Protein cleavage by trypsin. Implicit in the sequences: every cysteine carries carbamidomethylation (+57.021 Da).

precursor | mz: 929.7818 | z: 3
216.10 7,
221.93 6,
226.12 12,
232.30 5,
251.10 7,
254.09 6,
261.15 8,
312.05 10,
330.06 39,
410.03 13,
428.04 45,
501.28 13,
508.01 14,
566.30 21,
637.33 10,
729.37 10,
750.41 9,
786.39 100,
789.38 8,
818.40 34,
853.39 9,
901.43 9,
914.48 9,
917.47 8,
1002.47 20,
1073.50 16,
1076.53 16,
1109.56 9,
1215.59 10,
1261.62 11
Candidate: DSGKPVYAVGSSYSQGQYYLASFANK, 90%
Monoisotopic mass: 2786.3188 Da | Explained intensity: 26% | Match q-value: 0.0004
Peak assignments: [(261.15, "y2"), (566.30, "y5"), (637.33, "y6"), (750.41, "y7"), (1076.53, "y9"), (1261.62, "y11"), (818.40, "b8"), (917.47, "b9"), (729.37, "b7-18")]